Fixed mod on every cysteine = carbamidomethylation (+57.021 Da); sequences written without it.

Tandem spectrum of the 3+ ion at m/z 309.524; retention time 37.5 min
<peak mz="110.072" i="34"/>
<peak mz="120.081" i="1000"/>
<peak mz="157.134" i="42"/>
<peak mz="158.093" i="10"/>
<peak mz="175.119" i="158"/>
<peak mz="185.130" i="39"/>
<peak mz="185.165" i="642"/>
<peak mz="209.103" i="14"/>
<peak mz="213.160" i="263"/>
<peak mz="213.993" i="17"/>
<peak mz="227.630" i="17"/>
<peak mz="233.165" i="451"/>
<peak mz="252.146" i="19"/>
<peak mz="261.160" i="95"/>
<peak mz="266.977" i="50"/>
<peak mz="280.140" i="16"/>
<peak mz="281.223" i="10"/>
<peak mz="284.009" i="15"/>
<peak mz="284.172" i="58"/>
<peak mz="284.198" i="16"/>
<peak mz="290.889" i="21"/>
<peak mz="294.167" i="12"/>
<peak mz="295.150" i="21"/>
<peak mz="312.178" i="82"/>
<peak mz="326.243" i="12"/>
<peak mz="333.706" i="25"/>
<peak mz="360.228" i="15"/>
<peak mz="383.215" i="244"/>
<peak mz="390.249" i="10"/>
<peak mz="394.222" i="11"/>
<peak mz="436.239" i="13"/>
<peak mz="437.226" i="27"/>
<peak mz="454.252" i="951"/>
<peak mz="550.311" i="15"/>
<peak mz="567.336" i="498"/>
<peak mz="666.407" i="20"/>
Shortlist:
1. FLVLAAHR - 0.99
PTMs: none
Formula: C44H71N13O9
Calculated monoisotopic mass: 925.5498 Da
Intensity explained: 97%
From protein: Ubiquitin-like modifier-activating enzyme ATG7 (ATG7, O95352)
Position in protein: 248-255
Observed mass: 925.550 Da
Order taken from the database: none
Peak identities:
110.072,H immonium
120.081,F immonium
157.134,int LA-CO
158.093,y1-NH3+
175.119,y1+
185.130,int LA
185.165,int LV-CO
209.103,int AH
213.160,int LV
227.630,y4++
233.165,a2+
261.160,b2+
280.140,int AAH
284.172,y5++
284.198,int VLA
294.167,y2-H2O+
295.150,y2-NH3+
312.178,y2+
326.243,int LVL
333.706,y6++
360.228,b3+
383.215,y3+
390.249,y7++
436.239,y4-H2O+
437.226,y4-NH3+
454.252,y4+
550.311,y5-NH3+
567.336,y5+
666.407,y6+

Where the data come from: Sample from Homo sapiens. Precursor fragmentation: HCD.